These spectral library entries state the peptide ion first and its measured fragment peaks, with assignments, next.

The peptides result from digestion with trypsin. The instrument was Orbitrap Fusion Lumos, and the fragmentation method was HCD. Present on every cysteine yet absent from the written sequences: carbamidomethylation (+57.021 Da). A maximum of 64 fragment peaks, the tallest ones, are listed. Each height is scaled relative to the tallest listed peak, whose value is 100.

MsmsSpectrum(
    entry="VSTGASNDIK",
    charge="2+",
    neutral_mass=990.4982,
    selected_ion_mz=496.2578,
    mzs=[110.072,120.081,129.067,129.103,130.087,136.076,141.102,147.113,155.081,157.134,159.077,159.113,167.095,173.129,175.119,187.108,189.087,199.181,201.124,212.103,213.088,227.176,230.114,260.198,270.146,299.209,301.130,307.144,317.111,331.162,366.162,368.247,375.227,399.713,412.293,428.715,445.170,478.239,488.292,513.257,525.377,531.277,546.221,550.268,576.301,588.276,608.416,626.427,647.335,648.347,659.385,663.359,677.317,701.363,704.360,715.349,735.491,741.431,745.479,763.490,767.454,805.406,839.385,892.440],
    intensities=[49,13,9,100,22,14,7,38,7,11,10,28,9,12,24,18,7,51,7,7,10,18,73,24,8,7,7,9,6,9,7,9,10,16,7,16,7,7,13,7,8,11,7,7,23,10,18,16,19,7,11,9,8,11,51,15,15,7,11,22,7,46,8,39],
    assignment=["","","","y1-H2O","y1-NH3","","","y1","","","","a2","","","","b2","","","","internal-TGA-H2O","","","internal-TGA","y2","b3-H2O","","","","internal-SND","","","","y3","","","","","","","","","","","","y5","","","","y6","","","","","","y7","","","","","","","y8","","y9"]
)
Probability correct: 0.99